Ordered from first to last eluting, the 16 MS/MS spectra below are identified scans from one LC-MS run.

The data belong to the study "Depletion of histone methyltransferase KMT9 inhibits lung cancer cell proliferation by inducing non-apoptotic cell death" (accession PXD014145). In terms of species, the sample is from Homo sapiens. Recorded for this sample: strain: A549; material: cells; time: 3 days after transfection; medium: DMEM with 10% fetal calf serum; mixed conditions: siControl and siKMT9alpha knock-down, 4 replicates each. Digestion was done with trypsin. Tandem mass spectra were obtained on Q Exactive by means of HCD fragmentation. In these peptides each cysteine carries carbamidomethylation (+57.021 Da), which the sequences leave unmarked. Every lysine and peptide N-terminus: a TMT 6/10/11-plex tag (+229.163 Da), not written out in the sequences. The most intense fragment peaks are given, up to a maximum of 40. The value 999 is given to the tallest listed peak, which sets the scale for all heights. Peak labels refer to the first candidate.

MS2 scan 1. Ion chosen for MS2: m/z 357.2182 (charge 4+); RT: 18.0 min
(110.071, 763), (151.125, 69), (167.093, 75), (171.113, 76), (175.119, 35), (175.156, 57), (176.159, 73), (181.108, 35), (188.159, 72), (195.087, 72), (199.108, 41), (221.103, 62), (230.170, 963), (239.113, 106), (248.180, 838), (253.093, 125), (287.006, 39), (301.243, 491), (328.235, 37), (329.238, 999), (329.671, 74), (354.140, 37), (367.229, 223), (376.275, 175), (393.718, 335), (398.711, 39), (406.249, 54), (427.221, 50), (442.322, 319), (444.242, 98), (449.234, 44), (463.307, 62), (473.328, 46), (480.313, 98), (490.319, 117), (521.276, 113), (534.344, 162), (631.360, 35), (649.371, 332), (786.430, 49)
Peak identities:
mz,ion
329.238,b1
230.170,cleaved tag
110.071,imm. H
301.243,a1
393.718,y5²⁺
649.371,y4
442.322,b2
376.275,y1
534.344,y3
253.093,internal HD
239.113,internal TH
444.242,y6²⁺
171.113,internal PT-CO
463.307,y2
221.103,internal TH-H2O
786.430,y5
199.108,internal PT
354.140,internal THD
631.360,y4-H2O
Best match: VLPTHDASK (confident)

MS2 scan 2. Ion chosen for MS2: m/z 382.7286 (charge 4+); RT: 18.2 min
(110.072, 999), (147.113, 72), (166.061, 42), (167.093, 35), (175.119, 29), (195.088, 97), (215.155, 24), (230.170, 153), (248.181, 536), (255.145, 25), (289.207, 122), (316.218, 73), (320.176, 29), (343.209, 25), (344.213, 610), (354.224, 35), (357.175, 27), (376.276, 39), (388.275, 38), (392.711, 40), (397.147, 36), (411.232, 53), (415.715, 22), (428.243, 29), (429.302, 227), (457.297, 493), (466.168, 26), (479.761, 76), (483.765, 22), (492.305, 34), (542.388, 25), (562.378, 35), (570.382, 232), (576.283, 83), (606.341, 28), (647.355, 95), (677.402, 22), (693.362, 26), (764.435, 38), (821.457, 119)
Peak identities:
mz,ion
110.072,imm. H
344.213,b1
457.297,b2
570.382,b3
429.302,a2
230.170,cleaved tag
821.457,y6
195.088,internal HG
479.761,y7²⁺
316.218,a1
411.232,y6²⁺
376.276,y1
764.435,y5
397.147,internal HGSD
562.378,y3
354.224,b4²⁺
167.093,internal HG-CO
320.176,y7³⁺
542.388,a3
483.765,b7²⁺
677.402,y4
Best match: NIIHGSDSVK (confident)

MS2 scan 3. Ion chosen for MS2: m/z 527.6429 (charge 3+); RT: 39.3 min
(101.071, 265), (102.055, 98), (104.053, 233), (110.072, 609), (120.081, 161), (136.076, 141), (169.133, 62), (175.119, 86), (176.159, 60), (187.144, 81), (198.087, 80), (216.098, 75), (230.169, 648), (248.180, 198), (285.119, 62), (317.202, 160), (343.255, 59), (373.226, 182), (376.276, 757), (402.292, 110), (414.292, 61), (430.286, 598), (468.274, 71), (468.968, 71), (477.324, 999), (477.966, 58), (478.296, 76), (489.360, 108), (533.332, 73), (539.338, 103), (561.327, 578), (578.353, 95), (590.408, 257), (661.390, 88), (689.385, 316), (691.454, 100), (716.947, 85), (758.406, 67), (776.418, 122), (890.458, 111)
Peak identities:
mz,ion
477.324,y2
376.276,y1
230.169,cleaved tag
430.286,b2
561.327,b3
689.385,b4
101.071,imm. Q
590.408,y3
104.053,imm. M
317.202,b1
776.418,b5
890.458,b6
402.292,a2
691.454,y4
661.390,a4
198.087,internal QS-H2O
216.098,internal QS
533.332,a3
758.406,b5-H2O
Best match: SIMQSNTLTK (confident)

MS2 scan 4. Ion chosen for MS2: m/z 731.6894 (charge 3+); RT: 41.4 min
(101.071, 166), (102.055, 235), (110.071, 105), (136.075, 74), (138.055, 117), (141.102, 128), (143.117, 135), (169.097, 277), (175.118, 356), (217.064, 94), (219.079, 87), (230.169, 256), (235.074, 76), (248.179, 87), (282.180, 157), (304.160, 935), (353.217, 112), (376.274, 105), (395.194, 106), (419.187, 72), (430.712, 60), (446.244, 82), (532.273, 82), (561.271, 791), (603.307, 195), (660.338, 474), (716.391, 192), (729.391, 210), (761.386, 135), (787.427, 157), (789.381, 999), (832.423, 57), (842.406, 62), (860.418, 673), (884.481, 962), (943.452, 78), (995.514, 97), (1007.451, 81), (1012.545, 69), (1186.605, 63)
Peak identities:
mz,ion
789.381,b5
884.481,y8
304.160,y2
561.271,b3
860.418,b6
660.338,b4
175.118,y1
169.097,internal PA
230.169,cleaved tag
102.055,imm. E
603.307,y5
716.391,y6
101.071,imm. Q
787.427,y7
282.180,internal PAL
761.386,a5
141.102,internal PA-CO
353.217,internal PALA
995.514,y9-NH3
217.064,internal M(+15.99)S-H2O
219.079,internal AM(+15.99)
446.244,b2
532.273,y4
1007.451,b7
943.452,b7-CH4SO
235.074,internal M(+15.99)S
419.187,y3
1012.545,y9
1186.605,y11
842.406,b6-H2O
832.423,a6
Best match: TDDVEAM(+15.99)SSQPALALDER (confident)

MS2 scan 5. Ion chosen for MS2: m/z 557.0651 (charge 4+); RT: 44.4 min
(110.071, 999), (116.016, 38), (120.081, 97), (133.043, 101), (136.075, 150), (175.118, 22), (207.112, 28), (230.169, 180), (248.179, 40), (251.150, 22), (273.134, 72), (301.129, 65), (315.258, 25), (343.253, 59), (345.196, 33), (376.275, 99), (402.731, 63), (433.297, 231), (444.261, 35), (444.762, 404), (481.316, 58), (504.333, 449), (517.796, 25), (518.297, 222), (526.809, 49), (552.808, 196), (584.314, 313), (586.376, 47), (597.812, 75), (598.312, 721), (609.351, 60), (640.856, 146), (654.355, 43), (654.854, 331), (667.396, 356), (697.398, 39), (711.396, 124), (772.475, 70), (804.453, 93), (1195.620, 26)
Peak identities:
mz,ion
110.071,imm. H
598.312,b6²⁺
504.333,y3
444.762,b4²⁺
667.396,y4
654.854,b7²⁺
433.297,y2
518.297,b5²⁺
552.808,prec-NH3⁴⁺
230.169,cleaved tag
136.075,imm. Y
711.396,b8²⁺
133.043,imm. C(cam)
376.275,y1
120.081,imm. F
804.453,y5
273.134,internal HY-CO
301.129,internal HY
402.731,y5²⁺
345.196,b1
1195.620,b6
251.150,internal IH
Best match: DKADFCIIHYAGK (confident)

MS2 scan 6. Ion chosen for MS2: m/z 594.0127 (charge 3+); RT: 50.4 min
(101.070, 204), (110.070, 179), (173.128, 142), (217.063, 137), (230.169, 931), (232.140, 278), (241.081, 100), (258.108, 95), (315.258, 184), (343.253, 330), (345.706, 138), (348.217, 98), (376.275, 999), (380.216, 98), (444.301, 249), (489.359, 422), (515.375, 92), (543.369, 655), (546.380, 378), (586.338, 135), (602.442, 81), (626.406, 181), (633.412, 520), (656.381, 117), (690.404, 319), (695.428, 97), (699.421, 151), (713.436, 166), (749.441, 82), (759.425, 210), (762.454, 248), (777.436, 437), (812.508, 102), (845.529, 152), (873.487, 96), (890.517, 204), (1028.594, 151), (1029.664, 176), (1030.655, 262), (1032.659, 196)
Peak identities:
mz,ion
376.275,y1
230.169,cleaved tag
543.369,b3
633.412,y4
777.436,b5
489.359,y2
546.380,y3
343.253,b1
690.404,b4
444.301,b2
762.454,y5
759.425,b5-H2O
890.517,b6
101.070,imm. Q
315.258,a1
626.406,b4-CH4SO
713.436,b5-CH4SO
873.487,y6-NH3
258.108,internal QE
515.375,a3
749.441,a5
Best match: LTVM(+15.99)SLQESGLK (confident)

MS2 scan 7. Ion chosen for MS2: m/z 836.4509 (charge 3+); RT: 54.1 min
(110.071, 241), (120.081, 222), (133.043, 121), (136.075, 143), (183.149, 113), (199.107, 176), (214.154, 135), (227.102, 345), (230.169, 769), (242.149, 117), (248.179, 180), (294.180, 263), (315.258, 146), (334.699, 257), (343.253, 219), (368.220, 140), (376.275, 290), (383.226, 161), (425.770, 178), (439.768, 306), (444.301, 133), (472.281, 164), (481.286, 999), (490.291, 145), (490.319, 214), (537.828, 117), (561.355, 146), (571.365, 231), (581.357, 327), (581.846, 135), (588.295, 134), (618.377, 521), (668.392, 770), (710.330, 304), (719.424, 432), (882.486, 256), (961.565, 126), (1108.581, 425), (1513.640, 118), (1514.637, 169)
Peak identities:
mz,ion
481.286,b7-H2O²⁺
668.392,b4
230.169,cleaved tag
618.377,y4
719.424,y5
1108.581,y8
227.102,internal PE
581.357,b3
439.768,b6²⁺
376.275,y1
334.699,b4²⁺
882.486,y6
110.071,imm. H
120.081,imm. F
343.253,b1
490.319,y2
199.107,internal PE-CO
383.226,b5²⁺
561.355,y3
315.258,a1
490.291,b7²⁺
136.075,imm. Y
444.301,b2
961.565,b7-H2O
133.043,imm. C(cam)
537.828,b8-H2O²⁺
Best match: ITHSPLTICFPEYTGANK (confident)

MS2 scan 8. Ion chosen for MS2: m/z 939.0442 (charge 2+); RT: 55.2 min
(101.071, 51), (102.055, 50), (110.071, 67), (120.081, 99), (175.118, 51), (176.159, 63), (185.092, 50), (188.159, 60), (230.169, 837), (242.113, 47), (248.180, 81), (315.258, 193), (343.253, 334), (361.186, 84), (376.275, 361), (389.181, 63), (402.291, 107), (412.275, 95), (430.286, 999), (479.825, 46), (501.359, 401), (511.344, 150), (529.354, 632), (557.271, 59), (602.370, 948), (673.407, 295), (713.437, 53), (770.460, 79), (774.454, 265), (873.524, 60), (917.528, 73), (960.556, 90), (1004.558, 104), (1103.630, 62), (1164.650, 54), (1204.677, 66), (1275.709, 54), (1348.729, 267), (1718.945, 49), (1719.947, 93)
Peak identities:
mz,ion
430.286,b2
602.370,y3
230.169,cleaved tag
529.354,b3
501.359,a3
376.275,y1
343.253,b1
673.407,y4
1348.729,y11
774.454,y5
315.258,a1
511.344,b3-H2O
402.291,a2
1004.558,b8
120.081,imm. F
412.275,b2-H2O
960.556,y7
770.460,b6
917.528,b7
1204.677,b10
389.181,internal PSGF
1103.630,b9
873.524,y6
1164.650,y9
1275.709,b11
713.437,b5
102.055,imm. E
185.092,internal PS
242.113,internal PSG
Best match: LSVPSGFSVTAPEK (confident)

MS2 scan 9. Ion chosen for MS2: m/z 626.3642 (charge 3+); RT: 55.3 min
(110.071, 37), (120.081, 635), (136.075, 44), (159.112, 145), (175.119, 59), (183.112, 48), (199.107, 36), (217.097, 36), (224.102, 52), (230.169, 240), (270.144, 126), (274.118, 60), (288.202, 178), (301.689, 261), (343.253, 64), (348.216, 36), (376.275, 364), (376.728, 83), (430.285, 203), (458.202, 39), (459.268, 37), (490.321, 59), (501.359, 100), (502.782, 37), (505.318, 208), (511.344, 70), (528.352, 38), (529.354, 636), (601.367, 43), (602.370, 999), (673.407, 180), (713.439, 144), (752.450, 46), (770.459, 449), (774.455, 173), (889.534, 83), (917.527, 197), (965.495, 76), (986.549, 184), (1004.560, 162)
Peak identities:
mz,ion
602.370,y3
529.354,b3
120.081,imm. F
770.459,b6
376.275,y1
301.689,y3²⁺
230.169,cleaved tag
505.318,y2
430.285,b2
917.527,b7
986.549,b8-H2O
673.407,y4
774.455,y5
1004.560,b8
713.439,b5
270.144,internal TAP
501.359,a3
889.534,a7
511.344,b3-H2O
343.253,b1
752.450,b6-H2O
Best match: LSVPSGFSVTAPEK (confident)

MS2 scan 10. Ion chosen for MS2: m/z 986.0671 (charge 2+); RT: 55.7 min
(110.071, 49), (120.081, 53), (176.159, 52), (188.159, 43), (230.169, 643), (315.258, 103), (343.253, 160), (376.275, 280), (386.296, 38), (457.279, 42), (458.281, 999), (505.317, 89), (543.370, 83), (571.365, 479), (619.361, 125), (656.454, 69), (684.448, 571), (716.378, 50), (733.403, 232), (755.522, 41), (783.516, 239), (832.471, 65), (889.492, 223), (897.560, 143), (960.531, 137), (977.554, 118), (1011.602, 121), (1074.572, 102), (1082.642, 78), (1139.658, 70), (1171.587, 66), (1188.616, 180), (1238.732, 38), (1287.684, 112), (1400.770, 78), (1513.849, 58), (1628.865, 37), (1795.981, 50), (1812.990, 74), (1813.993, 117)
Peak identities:
mz,ion
458.281,b2
230.169,cleaved tag
684.448,b4
571.365,b3
376.275,y1
783.516,b5
733.403,y4
889.492,y6
1188.616,y9
343.253,b1
897.560,b6
960.531,y7
619.361,y3
1011.602,b7
977.554,prec-NH3²⁺
1287.684,y10
315.258,a1
1074.572,y8
505.317,y2
543.370,a3
1400.770,y11
1082.642,b8
1139.658,b9
656.454,a4
1171.587,y9-NH3
832.471,y5
1513.849,y12
716.378,y4-NH3
755.522,a5
1238.732,b10
1628.865,y13
Best match: LDILVNNAGVNNEK (confident)

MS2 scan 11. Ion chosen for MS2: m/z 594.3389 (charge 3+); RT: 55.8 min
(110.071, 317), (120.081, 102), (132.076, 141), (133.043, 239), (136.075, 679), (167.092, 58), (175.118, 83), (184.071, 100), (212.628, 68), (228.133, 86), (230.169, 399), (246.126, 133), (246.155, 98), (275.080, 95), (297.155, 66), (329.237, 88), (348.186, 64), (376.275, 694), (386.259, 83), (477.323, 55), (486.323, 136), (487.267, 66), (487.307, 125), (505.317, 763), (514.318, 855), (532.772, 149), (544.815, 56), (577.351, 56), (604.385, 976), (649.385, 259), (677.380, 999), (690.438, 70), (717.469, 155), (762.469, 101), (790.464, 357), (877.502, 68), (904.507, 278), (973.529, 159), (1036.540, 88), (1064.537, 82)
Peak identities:
mz,ion
677.380,b4
604.385,y3
514.318,b3
505.317,y2
376.275,y1
136.075,imm. Y
230.169,cleaved tag
790.464,b5
904.507,b6
649.385,a4
133.043,imm. C(cam)
973.529,y6-H2O
717.469,y4
486.323,a3
487.307,y2-H2O
762.469,a5
275.080,internal NC
329.237,b1
1036.540,a7
228.133,internal LN
386.259,b2
1064.537,b7
877.502,y5
487.267,y6-H2O²⁺
Best match: VGQYLNCIVEK (confident)

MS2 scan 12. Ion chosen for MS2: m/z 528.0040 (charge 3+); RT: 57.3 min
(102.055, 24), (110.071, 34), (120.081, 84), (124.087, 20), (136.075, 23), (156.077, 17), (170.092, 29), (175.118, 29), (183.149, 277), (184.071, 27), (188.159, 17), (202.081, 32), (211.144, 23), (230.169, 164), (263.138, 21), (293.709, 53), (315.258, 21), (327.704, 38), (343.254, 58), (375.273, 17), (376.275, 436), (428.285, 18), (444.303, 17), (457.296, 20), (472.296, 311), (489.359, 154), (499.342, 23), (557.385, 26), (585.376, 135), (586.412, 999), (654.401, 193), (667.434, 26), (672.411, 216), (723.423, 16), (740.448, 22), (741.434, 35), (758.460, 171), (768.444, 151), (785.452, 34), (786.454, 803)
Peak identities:
mz,ion
586.412,y3
786.454,b5
376.275,y1
472.296,b2
183.149,internal PI-CO
672.411,b4
654.401,b4-H2O
758.460,a5
230.169,cleaved tag
489.359,y2
768.444,b5-H2O
585.376,b3
343.254,b1
293.709,y3²⁺
202.081,internal SN
184.071,internal SN-H2O
557.385,a3
102.055,imm. E
211.144,internal PI
315.258,a1
444.303,a2
Best match: LEISNPIPIK (confident)

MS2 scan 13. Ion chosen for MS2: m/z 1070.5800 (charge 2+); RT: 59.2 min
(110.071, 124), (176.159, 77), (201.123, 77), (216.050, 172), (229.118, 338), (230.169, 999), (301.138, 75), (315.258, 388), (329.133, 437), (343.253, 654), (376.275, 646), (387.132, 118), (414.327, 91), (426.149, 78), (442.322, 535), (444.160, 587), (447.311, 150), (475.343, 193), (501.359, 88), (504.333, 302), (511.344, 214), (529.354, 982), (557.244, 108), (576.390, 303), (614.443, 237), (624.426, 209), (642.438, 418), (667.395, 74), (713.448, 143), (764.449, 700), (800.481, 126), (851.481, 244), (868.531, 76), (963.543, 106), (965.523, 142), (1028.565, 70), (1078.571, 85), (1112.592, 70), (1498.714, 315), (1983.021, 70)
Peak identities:
mz,ion
230.169,cleaved tag
529.354,b3
764.449,y5
343.253,b1
376.275,y1
442.322,b2
642.438,b4
315.258,a1
1498.714,y11
504.333,y3
851.481,y6
614.443,a4
511.344,b3-H2O
624.426,b4-H2O
447.311,y2
965.523,y7
387.132,internal PEC
414.327,a2
501.359,a3
201.123,internal SL
868.531,b6
667.395,y4
1028.565,b7
1112.592,y8
Best match: IVSLPECFNSPYGAK (confident)

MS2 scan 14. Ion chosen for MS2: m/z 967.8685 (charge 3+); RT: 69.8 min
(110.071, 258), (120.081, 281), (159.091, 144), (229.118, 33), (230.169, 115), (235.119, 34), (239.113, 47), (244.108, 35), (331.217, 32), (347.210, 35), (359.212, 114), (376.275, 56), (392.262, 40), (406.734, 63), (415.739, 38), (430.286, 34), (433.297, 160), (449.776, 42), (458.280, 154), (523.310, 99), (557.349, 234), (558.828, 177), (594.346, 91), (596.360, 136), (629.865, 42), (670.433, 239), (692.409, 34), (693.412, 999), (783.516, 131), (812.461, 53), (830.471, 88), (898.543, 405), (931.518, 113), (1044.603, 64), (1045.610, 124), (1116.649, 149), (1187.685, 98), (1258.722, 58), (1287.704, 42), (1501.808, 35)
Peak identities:
mz,ion
693.412,y4
898.543,b6
120.081,imm. F
110.071,imm. H
670.433,b4
557.349,b3
433.297,y2
458.280,b2
1116.649,b8
159.091,imm. W
596.360,y3
783.516,b5
1045.610,b7
230.169,cleaved tag
359.212,b1
931.518,y6
1187.685,b9
830.471,y5
1044.603,y7
1258.722,b10
376.275,y1
239.113,internal TH
1287.704,y9
415.739,y5²⁺
347.210,y4²⁺
1501.808,b13
244.108,internal GW
235.119,internal HP
430.286,a2
229.118,internal LD
331.217,a1
Best match: EVVLLDFAAAGGELGWLTHPYGK (confident)

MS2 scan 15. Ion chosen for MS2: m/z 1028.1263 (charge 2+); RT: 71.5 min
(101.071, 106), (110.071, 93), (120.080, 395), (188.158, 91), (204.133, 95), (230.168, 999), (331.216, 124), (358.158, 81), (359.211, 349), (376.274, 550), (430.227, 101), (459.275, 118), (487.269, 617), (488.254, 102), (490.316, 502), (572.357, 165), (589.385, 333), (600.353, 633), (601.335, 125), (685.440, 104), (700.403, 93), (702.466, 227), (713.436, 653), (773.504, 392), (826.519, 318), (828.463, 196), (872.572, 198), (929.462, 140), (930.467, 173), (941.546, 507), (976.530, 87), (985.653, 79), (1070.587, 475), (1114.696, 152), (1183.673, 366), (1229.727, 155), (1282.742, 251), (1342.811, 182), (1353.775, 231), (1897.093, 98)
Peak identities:
mz,ion
230.168,cleaved tag
713.436,b4
600.353,b3
487.269,b2
376.274,y1
941.546,b6
490.316,y2
1070.587,b7
773.504,y5
1183.673,b8
359.211,b1
589.385,y3
826.519,b5
1282.742,b9
1353.775,b10
702.466,y4
872.572,y6
1342.811,y10
572.357,a3
1229.727,y9
1114.696,y8
331.216,a1
459.275,a2
101.071,imm. Q
685.440,y4-NH3
358.158,internal LDE
985.653,y7
Best match: EQLLLDELVALVNK (confident)

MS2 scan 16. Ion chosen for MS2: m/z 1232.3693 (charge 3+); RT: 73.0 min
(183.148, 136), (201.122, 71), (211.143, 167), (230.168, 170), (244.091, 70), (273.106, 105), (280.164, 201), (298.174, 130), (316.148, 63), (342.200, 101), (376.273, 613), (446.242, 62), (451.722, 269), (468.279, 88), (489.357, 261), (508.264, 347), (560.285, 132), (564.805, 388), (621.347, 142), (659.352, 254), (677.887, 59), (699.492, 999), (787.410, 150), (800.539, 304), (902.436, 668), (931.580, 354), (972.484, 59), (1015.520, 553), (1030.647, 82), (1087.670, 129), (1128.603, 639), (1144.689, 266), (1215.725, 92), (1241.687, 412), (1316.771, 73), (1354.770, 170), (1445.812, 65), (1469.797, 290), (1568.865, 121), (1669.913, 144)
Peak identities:
mz,ion
699.492,y4
902.436,b6
1128.603,b8
376.273,y1
1015.520,b7
1241.687,b9
931.580,y6
800.539,y5
1469.797,b11
1144.689,y9
489.357,y2
659.352,b4
280.164,internal VTP-H2O
230.168,cleaved tag
1354.770,b10
211.143,internal PL
787.410,b5
1669.913,b13
183.148,internal PL-CO
560.285,b3
298.174,internal VTP
1087.670,y8
1568.865,b12
342.200,internal DLL
1215.725,y10
468.279,internal PLSLG
1030.647,y7
1316.771,y11
201.122,internal VT
244.091,internal EN
1445.812,y12
316.148,internal DVT
446.242,b2
Best match: SENVQDLLLLDVTPLSLGIETAGGVMTPLIK (confident)